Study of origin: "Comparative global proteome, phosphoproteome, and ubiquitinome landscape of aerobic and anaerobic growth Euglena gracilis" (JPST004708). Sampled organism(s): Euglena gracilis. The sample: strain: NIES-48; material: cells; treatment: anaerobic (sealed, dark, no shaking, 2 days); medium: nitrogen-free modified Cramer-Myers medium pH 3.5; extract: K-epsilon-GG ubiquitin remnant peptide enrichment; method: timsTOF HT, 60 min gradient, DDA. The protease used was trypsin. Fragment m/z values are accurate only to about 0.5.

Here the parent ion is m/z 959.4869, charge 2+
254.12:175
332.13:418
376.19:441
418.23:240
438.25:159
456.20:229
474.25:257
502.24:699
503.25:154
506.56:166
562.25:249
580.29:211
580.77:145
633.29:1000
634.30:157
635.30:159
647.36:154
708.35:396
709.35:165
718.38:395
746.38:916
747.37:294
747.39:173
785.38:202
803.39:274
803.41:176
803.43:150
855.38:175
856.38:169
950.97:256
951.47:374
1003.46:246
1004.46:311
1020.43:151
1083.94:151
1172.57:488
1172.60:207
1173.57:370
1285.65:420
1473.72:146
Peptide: LAM[+15.9949]LGMLGLFM[+15.9949]QGFATGK (0.99)
Mods: oxidation on M3 and oxidation on M11
Formula: C86H140N20O23S3
Calculated monoisotopic mass: 1916.9562 Da
Neutral mass: 1916.959 Da
Order not fixed by the main ion series: L1-M3, L9-F10, G13-F14, A15-K18
Annotation: 633.29 b6 | 746.38 b7 | 502.24 b5 | 1172.57 y11 | 376.19 y4 | 1285.65 y12 | 332.13 b3 | 708.35 y7 | 718.38 a7 | 951.47 prec-NH3^2 | 747.37 b7 iso1 | 803.39 b8 | 474.25 a5 | 562.25 y6-H2O | 580.29 y6 | 785.38 b8-H2O | 855.38 y8 | 709.35 y7 iso1 | 634.30 b6 iso1 | 503.25 b5 iso1 | 1473.72 y14